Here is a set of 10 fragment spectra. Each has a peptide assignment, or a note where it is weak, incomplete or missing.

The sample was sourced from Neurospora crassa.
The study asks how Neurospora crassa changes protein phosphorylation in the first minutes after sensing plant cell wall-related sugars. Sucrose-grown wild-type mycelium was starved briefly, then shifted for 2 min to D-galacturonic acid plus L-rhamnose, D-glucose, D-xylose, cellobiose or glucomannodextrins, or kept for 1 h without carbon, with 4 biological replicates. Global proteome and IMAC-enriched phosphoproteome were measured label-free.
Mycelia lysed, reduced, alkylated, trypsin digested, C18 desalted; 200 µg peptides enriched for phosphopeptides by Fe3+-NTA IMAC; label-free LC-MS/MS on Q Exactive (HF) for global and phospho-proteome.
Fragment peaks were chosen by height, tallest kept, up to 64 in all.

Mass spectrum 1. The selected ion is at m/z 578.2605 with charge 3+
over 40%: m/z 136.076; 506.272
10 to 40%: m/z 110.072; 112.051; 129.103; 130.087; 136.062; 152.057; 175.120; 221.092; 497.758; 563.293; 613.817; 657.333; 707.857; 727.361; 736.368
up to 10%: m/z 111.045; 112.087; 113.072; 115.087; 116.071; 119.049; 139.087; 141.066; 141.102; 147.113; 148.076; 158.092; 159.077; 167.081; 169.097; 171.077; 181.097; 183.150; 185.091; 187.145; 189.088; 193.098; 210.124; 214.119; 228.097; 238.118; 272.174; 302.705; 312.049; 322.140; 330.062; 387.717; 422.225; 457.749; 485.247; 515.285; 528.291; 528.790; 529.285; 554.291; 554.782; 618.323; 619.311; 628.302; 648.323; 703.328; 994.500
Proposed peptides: {"YGTSTNPAS(ph)RPSTASR": 0.95}
Monoisotopic mass: 1731.7577 Da
Intensity explained: 55%
Order taken from the database: Y1-G2, S4-S9, P11-S15
Assigned peaks: R-NH3 immonium at 112.087; Y immonium at 136.076; GT-H2O internal at 141.066; PA-CO internal at 141.102; y1-NH3+ at 158.092; GT internal at 159.077; PS-H2O internal at 167.081; PA internal at 169.097; TS-H2O internal at 171.077; y1+ at 175.120; PS internal at 185.091; TS internal at 189.088; a2+ at 193.098; b2+ at 221.092; b3+ at 322.140; y7++ at 387.717; y8-H3PO4++ at 422.225; y9-H3PO4++ at 457.749; y10-H3PO4++ at 506.272; y11-H3PO4++ at 563.293; y12-H3PO4++ at 613.817; y6+ at 618.323; y13-H3PO4++ at 657.333; y14-H3PO4++ at 707.857; y15-H3PO4++ at 736.368

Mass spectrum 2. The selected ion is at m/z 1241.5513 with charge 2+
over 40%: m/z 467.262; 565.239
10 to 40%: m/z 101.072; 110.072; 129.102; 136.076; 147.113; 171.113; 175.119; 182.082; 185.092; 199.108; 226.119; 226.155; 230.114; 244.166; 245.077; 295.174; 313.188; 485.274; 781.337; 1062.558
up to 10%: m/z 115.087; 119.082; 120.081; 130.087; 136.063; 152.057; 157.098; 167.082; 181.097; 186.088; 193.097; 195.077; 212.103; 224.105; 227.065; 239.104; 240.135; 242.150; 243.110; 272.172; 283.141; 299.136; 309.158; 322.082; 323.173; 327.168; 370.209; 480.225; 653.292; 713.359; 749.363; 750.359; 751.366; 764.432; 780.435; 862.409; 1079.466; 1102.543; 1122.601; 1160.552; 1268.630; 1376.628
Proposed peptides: not identified

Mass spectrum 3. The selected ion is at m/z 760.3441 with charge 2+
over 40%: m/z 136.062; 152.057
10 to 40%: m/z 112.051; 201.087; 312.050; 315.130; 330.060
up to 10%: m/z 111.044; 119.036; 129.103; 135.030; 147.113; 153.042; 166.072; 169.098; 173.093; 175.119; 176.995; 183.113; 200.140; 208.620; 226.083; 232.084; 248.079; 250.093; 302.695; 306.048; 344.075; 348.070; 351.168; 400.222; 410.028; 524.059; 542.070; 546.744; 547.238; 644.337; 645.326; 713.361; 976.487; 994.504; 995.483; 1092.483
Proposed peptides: no confident match

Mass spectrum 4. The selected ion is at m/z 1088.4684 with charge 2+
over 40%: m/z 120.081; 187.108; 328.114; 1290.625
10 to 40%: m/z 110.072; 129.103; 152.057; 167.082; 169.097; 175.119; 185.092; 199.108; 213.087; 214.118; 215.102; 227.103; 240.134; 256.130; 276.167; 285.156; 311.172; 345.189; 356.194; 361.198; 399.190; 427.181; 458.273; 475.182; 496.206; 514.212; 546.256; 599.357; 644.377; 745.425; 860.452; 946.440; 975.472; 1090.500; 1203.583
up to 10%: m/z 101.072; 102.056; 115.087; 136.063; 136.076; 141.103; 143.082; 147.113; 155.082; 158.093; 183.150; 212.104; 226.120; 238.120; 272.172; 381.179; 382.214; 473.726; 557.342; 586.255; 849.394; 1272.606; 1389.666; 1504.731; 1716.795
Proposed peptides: {"DVFPDDVSIDDDTSVIS(ph)TR": 0.95}
Monoisotopic mass: 2174.9257 Da
Intensity explained: 59%
Order taken from the database: D1-V2, F3-S17
Assigned peaks: F immonium at 120.081; y1-NH3+ at 158.093; y1+ at 175.119; PD-CO internal at 185.092; a2+ at 187.108; PD internal at 213.087; b2+ at 215.102; y2+ at 276.167; PDD internal at 328.114; y3-H3PO4+ at 345.189; PDDV internal at 427.181; y4-H3PO4+ at 458.273; FPDD internal at 475.182; PDDVS internal at 514.212; y5-H3PO4+ at 557.342; y6-H3PO4+ at 644.377; y7-H3PO4+ at 745.425; y8-H3PO4+ at 860.452; y9-H3PO4+ at 975.472; y10-H3PO4+ at 1090.500; y11-H3PO4+ at 1203.583; y12-H3PO4+ at 1290.625; y13-H3PO4+ at 1389.666; y14-H3PO4+ at 1504.731; y16-H3PO4+ at 1716.795

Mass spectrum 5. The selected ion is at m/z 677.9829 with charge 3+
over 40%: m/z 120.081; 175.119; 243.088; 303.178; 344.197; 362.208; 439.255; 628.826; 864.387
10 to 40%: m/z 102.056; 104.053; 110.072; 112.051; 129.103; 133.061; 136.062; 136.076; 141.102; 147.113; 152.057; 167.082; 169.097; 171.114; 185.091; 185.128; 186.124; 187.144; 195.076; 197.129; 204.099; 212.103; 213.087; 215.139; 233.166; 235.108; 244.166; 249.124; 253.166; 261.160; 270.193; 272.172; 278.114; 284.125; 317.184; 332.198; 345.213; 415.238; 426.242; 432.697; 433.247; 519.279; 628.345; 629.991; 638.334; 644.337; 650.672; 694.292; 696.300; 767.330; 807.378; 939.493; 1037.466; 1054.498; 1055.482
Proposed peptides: {"RTS(ph)VSTIETLPAYDDQR": 0.55, "RT(ph)SVSTIETLPAYDDQR": 0.30, "RTSVS(ph)TIETLPAYDDQR": 0.15}
The peaks do not settle the modification site.
Assigned peaks, assuming the first: E immonium at 102.056; Y immonium at 136.076; y1+ at 175.119; y2+ at 303.178; b4-H3PO4+ at 426.242; y7++ at 432.697; b6-H2O+ at 694.292; y5+ at 696.300; y6+ at 767.330; b7-H2O+ at 807.378; y7+ at 864.387; b9-H2O+ at 1037.466; b9+ at 1055.482

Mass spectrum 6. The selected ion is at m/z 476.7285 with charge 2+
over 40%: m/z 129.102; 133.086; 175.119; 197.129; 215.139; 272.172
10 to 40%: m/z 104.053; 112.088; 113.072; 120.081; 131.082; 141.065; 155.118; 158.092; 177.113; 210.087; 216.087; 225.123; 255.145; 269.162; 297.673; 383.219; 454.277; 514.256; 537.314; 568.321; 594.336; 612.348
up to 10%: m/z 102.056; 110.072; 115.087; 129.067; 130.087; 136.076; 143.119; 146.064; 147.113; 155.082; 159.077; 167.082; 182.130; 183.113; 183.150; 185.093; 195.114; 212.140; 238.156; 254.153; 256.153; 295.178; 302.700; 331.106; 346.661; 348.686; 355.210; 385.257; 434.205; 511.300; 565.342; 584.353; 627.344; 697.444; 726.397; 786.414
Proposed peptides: {"ELGTS(ph)IPR": 0.85, "ELGT(ph)SIPR": 0.10}
The peaks do not settle the modification site.
Monoisotopic mass: 951.4427 Da
Intensity explained: 37%
Order taken from the database: E1-S5
Assigned peaks, assuming the first: a1+ at 102.056; R-NH3 immonium at 112.088; y1-NH3+ at 158.092; y1+ at 175.119; a2+ at 215.139; b2-H2O+ at 225.123; y2-NH3+ at 255.145; y2-NH3+ iso1 at 256.153; y2+ at 272.172; y6-H2O++ at 346.661; y3+ at 385.257; y4-H3PO4+ at 454.277; y6-H3PO4+ at 612.348

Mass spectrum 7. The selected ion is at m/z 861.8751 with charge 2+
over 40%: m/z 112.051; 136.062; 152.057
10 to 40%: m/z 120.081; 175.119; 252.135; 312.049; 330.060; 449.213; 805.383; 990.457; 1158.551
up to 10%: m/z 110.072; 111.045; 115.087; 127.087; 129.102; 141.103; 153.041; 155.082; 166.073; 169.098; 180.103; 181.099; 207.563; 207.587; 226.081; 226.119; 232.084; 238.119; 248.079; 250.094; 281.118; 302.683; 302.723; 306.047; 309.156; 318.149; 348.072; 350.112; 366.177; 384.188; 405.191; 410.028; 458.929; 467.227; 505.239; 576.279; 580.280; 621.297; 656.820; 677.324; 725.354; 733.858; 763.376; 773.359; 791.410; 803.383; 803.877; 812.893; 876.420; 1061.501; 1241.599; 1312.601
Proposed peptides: {"GTGPAT(ph)PANAGATANTDR": 0.99}
Monoisotopic mass: 1721.7370 Da
Intensity explained: 22%
Order taken from the database: G1-A5, G11-A12, N15-D17
Assigned peaks: y1+ at 175.119; GPA internal at 226.119; PAT(ph) internal at 350.112; b5-H2O+ at 366.177; b5+ at 384.188; b6-H3PO4+ at 467.227; y4+ at 505.239; y5+ at 576.279; y13-H3PO4++ at 621.297; y14-H3PO4++ at 656.820; y6+ at 677.324; y16-H3PO4++ at 733.858; y8+ at 805.383; prec-H3PO4++ at 812.893; y9+ at 876.420; y10+ at 990.457; y11+ at 1061.501; y12+ at 1158.551; y13-H3PO4+ at 1241.599

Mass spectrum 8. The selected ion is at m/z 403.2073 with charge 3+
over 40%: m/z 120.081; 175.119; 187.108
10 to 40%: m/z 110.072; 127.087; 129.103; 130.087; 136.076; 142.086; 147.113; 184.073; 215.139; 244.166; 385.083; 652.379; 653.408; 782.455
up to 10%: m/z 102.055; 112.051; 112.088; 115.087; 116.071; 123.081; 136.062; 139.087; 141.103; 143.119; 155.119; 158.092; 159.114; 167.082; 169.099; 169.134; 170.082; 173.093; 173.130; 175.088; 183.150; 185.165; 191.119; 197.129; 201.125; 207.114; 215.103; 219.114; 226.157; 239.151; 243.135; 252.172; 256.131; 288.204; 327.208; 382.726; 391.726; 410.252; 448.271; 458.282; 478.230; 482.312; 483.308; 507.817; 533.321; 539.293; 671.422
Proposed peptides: {"DVLEGLRT(ph)PK": 0.99}
Monoisotopic mass: 1206.6010 Da
Intensity explained: 39%
Order taken from the database: D1-V2, L3-T8
Assigned peaks: E immonium at 102.055; R-NH3 immonium at 112.088; y1-H2O+ at 129.103; y1-NH3+ at 130.087; y1+ at 147.113; a2+ at 187.108; b2+ at 215.103; y2-H2O+ at 226.157; y2+ at 244.166; y3-H3PO4+ at 327.208; y7-H3PO4++ at 391.726; y8-H3PO4++ at 448.271; y4-H3PO4+ at 483.308; y6-H3PO4+ at 653.408; y7-H3PO4+ at 782.455

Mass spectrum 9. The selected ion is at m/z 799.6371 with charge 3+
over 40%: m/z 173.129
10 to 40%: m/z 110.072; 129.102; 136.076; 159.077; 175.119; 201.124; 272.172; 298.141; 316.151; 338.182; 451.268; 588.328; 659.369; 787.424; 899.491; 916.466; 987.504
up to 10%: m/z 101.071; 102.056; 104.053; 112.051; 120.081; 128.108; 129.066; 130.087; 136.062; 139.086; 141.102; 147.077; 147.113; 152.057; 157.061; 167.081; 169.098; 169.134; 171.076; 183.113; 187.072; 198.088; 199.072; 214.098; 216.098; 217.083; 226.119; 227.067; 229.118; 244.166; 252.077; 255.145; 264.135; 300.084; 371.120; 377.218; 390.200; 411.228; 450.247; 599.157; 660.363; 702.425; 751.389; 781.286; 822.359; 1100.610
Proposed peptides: no confident match

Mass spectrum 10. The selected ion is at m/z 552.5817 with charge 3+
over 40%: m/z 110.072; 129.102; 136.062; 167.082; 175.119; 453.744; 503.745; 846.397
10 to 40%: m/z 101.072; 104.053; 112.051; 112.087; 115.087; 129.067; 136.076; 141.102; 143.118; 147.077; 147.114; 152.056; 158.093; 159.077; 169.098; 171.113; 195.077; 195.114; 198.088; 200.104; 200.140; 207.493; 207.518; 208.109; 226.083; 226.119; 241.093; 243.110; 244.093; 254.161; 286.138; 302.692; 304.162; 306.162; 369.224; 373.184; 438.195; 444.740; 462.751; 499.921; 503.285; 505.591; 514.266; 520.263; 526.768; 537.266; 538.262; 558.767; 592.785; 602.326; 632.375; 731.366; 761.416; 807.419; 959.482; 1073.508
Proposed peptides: {"LGDAQNIDETKS(ph)ER": 0.80, "LGDAQNIDET(ph)KSER": 0.15}
The peaks do not settle the modification site.
Assigned peaks, assuming the first: Q immonium at 101.072; R-NH3 immonium at 112.087; a2+ at 143.118; y1-NH3+ at 158.093; b2+ at 171.113; y1+ at 175.119; GDA internal at 244.093; b3+ at 286.138; y2+ at 304.162; y3-H3PO4+ at 373.184; y9-H3PO4++ at 537.266; y5-H3PO4+ at 602.326; y6-H3PO4+ at 731.366; y7-H3PO4+ at 846.397; y8-H3PO4+ at 959.482; y9-H3PO4+ at 1073.508